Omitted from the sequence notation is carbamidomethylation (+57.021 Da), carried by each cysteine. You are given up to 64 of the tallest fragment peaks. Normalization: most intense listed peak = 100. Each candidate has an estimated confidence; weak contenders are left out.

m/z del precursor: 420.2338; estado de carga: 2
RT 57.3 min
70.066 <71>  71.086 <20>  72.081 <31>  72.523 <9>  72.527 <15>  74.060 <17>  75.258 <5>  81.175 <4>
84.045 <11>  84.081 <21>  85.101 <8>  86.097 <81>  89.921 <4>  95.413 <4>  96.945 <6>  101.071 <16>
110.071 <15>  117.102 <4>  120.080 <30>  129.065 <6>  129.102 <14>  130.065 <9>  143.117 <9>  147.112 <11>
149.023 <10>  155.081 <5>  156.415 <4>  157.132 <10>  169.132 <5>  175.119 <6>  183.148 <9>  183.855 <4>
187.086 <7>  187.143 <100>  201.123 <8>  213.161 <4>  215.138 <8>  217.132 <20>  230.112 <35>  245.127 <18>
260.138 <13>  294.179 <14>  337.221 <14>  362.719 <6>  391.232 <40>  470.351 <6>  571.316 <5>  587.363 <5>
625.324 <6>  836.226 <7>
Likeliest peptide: TLSFPFK 90%
PTMs: none
Calculated monoisotopic mass: 838.4589 Da
Explained intensity: 57%
Cleavages seen: 4 of 6
From protein: GspL periplasmic domain-containing protein (NITMOv2_2113, A0A0K2GC50)
Residues: 84-90
Annotation: 147.11 (y1); 294.18 (y2); 391.23 (y3); 215.14 (b2); 129.10 (y1-H2O); 74.06 (a1); 187.14 (a2); 201.12 (int(LS)); 217.13 (int(FP-CO)); 245.13 (int(FP)); 70.07 (immonium P); 84.08 (immonium K-NH3); 86.10 (immonium L/I); 120.08 (immonium F)

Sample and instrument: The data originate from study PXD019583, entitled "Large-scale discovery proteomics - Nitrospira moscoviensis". Origin (species): Nitrospira moscoviensis. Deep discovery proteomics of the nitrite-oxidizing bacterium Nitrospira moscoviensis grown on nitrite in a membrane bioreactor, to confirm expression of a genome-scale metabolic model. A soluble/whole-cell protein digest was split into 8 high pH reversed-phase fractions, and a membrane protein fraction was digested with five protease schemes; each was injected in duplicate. Digestion was done with trypsin. Acquisition was done on Q Exactive.